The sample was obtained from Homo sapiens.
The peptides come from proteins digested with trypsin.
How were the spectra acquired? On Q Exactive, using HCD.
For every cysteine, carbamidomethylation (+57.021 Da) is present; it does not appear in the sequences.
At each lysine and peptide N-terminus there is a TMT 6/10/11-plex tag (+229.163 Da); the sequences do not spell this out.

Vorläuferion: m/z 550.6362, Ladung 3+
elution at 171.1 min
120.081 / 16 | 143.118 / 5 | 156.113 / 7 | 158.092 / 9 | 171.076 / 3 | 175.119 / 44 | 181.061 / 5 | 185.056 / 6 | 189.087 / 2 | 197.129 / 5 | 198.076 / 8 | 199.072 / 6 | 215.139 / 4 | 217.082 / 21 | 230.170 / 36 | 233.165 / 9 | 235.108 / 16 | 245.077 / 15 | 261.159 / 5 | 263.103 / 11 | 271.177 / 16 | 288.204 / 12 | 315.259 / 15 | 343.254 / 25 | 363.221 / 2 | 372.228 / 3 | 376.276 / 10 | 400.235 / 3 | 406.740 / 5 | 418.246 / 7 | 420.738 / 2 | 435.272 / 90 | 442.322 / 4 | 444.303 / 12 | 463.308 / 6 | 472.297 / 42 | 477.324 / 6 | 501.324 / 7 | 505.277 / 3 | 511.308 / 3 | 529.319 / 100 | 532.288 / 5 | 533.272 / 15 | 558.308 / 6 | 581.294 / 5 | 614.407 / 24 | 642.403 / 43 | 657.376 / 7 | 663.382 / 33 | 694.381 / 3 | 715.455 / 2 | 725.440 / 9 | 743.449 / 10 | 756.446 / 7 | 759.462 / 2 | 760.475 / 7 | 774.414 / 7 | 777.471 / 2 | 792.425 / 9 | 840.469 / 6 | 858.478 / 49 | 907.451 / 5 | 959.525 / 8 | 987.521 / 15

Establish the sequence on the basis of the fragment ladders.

Precursor: m/z 550.6362; charge: 3+; neutral mass: 1648.887 Da.

Reading the y ions from the C-terminus, with water plus a proton (19.018) as the start:
y1 175.119: +156.101 = R
y2 288.204: +113.085 = L/I
y3 435.272: +147.068 = F
y5 663.382: +228.110 = maybe D + L/I, or E + V, or M + P; order not shown
y6 792.425: +129.043 = E
y7 907.451: +115.026 = D
Between the last y ion and the whole peptide (MH+): 742.44 = a gap of unknown composition

The b series goes from the N-terminus, and its starting value is a proton (1.007):
b1 343.254: +342.247 = L/I with the terminal +229.16
b2 472.297: +129.043 = E
b3 529.319: +57.022 = G
b4 642.403: +113.084 = L/I
b5 743.449: +101.046 = T
b6 858.478: +115.029 = D
b7 987.521: +129.043 = E

What the steps support is LEGLTDE<gap 228.110>FLR; they leave the rest open. I and L are not distinguished.

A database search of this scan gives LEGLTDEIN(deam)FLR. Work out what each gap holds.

- IN(deam): calculated 228.111, observed 228.110
Its calculated mass is 1648.887 Da, and the precursor gives 1648.887.

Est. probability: 0.99
Peak labels: 175.12: y1 +R, 288.20: y2 +L, 435.27: y3 +F, 663.38: y5 +IN(deam), 792.43: y6 +E, 907.45: y7 +D, 343.25: b1 +L, 472.30: b2 +E, 529.32: b3 +G, 642.40: b4 +L, 743.45: b5 +T, 858.48: b6 +D, 987.52: b7 +E, 158.09: y1-NH3, 271.18: y2-NH3, 418.25: y3-NH3, 532.29: y4-H2O, 533.27: y4-NH3, 774.41: y6-H2O, 581.29: y10-NH3 2+, 511.31: b3-H2O, 725.44: b5-H2O, 840.47: b6-H2O, 315.26: a1, 444.30: a2, 501.32: a3, 614.41: a4, 715.46: a5, 959.53: a7, 189.09: TD-CO internal, 197.13: LT-H2O internal, 199.07: TD-H2O internal, 215.14: LT internal, 217.08: TD internal, 233.17: FL-CO internal, 235.11: N(deam)F-CO internal, 245.08: DE internal, 261.16: FL internal, 263.10: N(deam)F internal, 120.08: F immonium, 230.17: intact tag